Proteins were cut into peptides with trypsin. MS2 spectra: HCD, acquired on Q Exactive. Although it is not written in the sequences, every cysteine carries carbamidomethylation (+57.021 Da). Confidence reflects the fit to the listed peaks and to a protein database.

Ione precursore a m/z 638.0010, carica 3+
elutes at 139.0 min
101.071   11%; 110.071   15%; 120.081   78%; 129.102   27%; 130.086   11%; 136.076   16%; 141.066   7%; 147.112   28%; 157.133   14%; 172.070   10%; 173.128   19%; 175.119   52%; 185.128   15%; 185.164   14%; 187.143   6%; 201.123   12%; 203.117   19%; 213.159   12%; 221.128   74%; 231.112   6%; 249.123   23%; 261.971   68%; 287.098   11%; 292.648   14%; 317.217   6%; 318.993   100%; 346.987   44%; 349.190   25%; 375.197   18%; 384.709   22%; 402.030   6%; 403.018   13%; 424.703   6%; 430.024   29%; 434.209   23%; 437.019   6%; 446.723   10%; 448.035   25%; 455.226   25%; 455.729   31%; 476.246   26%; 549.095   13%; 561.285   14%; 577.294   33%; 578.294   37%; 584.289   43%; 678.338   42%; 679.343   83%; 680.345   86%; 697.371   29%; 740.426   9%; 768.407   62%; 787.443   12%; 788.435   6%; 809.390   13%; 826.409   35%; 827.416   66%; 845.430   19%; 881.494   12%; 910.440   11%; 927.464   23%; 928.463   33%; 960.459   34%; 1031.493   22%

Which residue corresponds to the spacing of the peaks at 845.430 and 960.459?
The match is aspartate (D): gap 115.029, residue mass 115.027.

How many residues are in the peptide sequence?
18 residues long.

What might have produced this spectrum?
RQNANIALADGNIDEGIK
Probability: 0.99

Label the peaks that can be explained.
| m/z | ion |
|---|---|
| 147.11 | y1 |
| 317.22 | y3 |
| 561.29 | y5 |
| 845.43 | y8 |
| 960.46 | y9 |
| 1031.49 | y10 |
| 584.29 | b5 |
| 292.65 | b5^2 |
| 697.37 | b6 |
| 349.19 | b6^2 |
| 768.41 | b7 |
| 384.71 | b7^2 |
| 881.49 | b8 |
| 129.10 | y1-18 |
| 130.09 | y1-17 |
| 827.42 | y8-18 |
| 680.35 | b6-17 |
| 287.10 | internal DGN |
| 101.07 | imm. Q |

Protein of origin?
STI1 domain-containing protein (TRIADDRAFT_37729, B3RY90, Trichoplax adhaerens), residues 123 to 140.

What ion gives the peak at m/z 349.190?
The peak at m/z 349.190 is b6^2: the first 6 residues (RQNANI), charge 2+.

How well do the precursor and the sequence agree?
Expected m/z 638.0009; deviation +0.1 ppm.